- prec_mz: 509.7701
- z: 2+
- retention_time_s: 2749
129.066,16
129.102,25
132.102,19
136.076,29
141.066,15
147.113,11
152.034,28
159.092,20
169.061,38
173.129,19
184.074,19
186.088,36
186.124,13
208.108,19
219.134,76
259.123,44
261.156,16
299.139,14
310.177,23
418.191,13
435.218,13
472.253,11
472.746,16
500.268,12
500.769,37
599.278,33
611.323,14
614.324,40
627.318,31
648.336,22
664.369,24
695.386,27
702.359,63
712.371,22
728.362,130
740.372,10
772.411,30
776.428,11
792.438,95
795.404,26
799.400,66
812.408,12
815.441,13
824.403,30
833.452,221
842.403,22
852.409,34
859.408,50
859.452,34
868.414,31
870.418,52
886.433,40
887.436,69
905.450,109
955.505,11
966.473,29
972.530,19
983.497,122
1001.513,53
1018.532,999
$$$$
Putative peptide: GQGKKDWSL
How sure: almost certain
Modifications: none | Elemental formula: C45H71N13O14 | Backbone bonds with an ion: 6 of 8 | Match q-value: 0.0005 | Source protein: GPI-anchor transamidase component PIGT (PIGT, Q969N2) | Position in protein: 252-260 | Order not shown by the fragments: G1-Q2, K5-D6
Fragment ions: y1 +L 132.102; y2 +S 219.134; y5 +KDW 648.336; y6 +K 776.428; y7 +G 833.452; b2 +GQ 186.088; b6 614.324; b8 +WS 887.436; y7-H2O 815.441; y8-H2O++ 472.253; y8-NH3++ 472.746; b2-NH3 169.061; b8-NH3 870.418; b8-H2O++ 435.218; precursor-H2O++ 500.769; precursor 1018.532; immonium W 159.092

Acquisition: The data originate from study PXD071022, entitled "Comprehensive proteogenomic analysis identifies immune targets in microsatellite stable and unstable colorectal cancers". This one is from Homo sapiens. Recorded for this sample: material: primary tumor tissue (colon); clinical group: gastrointestinal stromal tumor; extract: HLA class I peptides (W6/32 immunoprecipitation). Digestion protocol: none (no protease). Instrument of acquisition: Orbitrap Ascend.